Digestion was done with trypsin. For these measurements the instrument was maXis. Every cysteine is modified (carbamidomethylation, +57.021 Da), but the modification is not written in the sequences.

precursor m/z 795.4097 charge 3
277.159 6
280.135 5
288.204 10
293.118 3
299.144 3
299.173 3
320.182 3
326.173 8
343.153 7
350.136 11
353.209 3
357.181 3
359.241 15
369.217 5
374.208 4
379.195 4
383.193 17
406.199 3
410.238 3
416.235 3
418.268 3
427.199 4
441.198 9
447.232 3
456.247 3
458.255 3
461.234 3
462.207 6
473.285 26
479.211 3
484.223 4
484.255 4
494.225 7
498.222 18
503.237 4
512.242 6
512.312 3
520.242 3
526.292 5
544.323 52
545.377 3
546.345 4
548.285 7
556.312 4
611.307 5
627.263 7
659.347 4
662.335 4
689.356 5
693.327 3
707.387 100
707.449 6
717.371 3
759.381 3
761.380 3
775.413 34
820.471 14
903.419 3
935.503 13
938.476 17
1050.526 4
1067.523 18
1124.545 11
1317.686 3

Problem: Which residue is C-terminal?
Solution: Arginine, R.

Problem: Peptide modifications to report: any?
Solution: Negative.

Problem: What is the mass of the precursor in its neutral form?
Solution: With 1.00728 as the proton mass, (m/z − 1.00728) × 3 = 2383.207 Da.

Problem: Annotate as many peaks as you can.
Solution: y(6) = 707.387, y(5) = 544.323, b(6) = 775.413, y(4) = 473.285, b(8) = 1067.523, b(7) = 938.476, int GPLD = 383.193, y(3) = 359.241, y(7) = 820.471, y(8) = 935.503, b(9) = 1124.545, int YEG = 350.136, y(2) = 288.204, int PLDD = 441.198, int PLD = 326.173, b(4) = 548.285, b(10)++ = 611.307, b(5) = 662.335, y(9) = 1050.526, y(12)++ = 659.347, y(12) = 1317.686, int VENL = 456.247, int ENL = 357.181, b(7)-NH3++ = 461.234, int NAI = 299.173, int ENLY = 520.242, int LYE = 406.199

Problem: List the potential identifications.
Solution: YRVENLYEGPLDDIYANAIR
P(correct): 99%

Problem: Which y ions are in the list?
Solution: y2, y3, y4, y5, y6, y7, y8, y9 and y12.

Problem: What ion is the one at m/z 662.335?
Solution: m/z 662.335, ion b(5), the first 5 residues (YRVEN), charge 1+.

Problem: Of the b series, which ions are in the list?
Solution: b4, b5, b6, b7, b8, b9 and b10.